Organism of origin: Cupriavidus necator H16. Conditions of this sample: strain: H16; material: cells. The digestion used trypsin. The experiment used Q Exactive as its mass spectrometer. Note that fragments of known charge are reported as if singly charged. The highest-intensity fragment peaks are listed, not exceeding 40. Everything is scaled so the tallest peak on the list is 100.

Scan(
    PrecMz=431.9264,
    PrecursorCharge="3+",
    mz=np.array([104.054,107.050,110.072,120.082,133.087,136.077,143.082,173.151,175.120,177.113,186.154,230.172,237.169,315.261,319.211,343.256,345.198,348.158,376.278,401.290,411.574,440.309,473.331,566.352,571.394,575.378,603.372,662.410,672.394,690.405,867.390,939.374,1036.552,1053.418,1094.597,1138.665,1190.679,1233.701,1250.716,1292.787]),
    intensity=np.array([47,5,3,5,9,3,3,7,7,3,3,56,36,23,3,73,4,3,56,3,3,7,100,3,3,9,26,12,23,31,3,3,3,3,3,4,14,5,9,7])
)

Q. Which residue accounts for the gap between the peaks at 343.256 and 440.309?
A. The residue matching the gap of 97.053 is proline (P), residue mass 97.053.

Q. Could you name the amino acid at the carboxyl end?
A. K, that is, lysine.

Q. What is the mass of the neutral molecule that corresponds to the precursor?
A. The value is 1292.757 Da, the product of (m/z − 1.00728) and 3.

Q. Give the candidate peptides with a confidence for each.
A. [+229.1629]-LPYSMPK[+229.1629], 99%

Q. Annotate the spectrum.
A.
- y1+, 376.278
- y2+, 473.331
- y2++, 237.169
- b1+, 343.256
- b2+, 440.309
- b3+, 603.372
- b4+, 690.405
- b4-H2O+, 672.394
- a1+, 315.261
- a3+, 575.378
- a4+, 662.410
- internal PYS, 348.158
- imm(M), 104.054
- imm(Y), 136.077
- whole tag, 230.172

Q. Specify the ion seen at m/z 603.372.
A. mz=603.372; ion=b3+; description=the first 3 residues (LPY), charge 1+

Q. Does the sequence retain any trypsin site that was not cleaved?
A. No missed sites.

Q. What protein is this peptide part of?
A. Probable extra-cytoplasmic solute receptor (H16_B0766, Q0K361), residues 119 to 125.